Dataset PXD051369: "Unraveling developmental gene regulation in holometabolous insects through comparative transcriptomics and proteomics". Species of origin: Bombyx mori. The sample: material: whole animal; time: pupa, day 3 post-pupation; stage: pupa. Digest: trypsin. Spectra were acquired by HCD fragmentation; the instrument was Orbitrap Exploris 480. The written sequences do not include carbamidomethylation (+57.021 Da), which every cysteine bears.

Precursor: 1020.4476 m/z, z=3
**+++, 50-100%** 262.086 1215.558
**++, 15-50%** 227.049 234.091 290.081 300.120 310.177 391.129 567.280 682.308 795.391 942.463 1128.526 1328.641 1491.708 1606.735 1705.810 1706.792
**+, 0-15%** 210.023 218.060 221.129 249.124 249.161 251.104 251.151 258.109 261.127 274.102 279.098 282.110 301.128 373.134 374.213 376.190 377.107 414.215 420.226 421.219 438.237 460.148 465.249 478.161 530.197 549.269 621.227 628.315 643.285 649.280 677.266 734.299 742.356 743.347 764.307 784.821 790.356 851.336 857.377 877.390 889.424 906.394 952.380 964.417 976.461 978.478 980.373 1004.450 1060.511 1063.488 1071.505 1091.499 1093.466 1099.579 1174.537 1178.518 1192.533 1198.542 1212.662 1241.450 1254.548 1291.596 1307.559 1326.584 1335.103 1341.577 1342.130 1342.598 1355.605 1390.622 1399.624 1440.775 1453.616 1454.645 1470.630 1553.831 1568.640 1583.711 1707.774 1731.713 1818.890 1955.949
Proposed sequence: TCESSFNDYHLVDYLSGEFLDEQYK
Certainty: 0.99
Modifications: only the fixed ones
Theoretical neutral mass: 3058.3178 Da
Share of listed intensity explained: 65%
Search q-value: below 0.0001
Peak assignments:
- 310.177: y2
- 438.237: y3
- 567.280: y4
- 682.308: y5
- 795.391: y6
- 942.463: y7
- 1071.505: y8
- 1128.526: y9
- 1215.558: y10
- 1328.641: y11
- 1491.708: y12
- 1606.735: y13
- 1705.810: y14
- 1818.890: y15
- 1955.949: y16
- 978.478: y16^2+
- 1174.537: y19^2+
- 1291.596: y21^2+
- 1335.103: y22^2+
- 1399.624: y23^2+
- 262.086: b2
- 391.129: b3
- 478.161: b4
- 1241.450: b10
- 621.227: b10^2+
- 1453.616: b12
- 1568.640: b13
- 784.821: b13^2+
- 1731.713: b14
- 420.226: y3-H2O
- 549.269: y4-H2O
- 1198.542: y10-NH3
- 1390.622: y23-H2O^2+
- 1470.630: y24-H2O^2+
- 460.148: b4-H2O
- 234.091: a2
- 251.104: internal DY-CO
- 251.151: internal HL
- 258.109: internal EQ
- 274.102: internal SGE
- 279.098: internal DY
- 290.081: internal CE
- 301.128: internal YH
- 373.134: internal DEQ
- 376.190: internal FLD
- 414.215: internal YHL
- 465.249: internal HLVD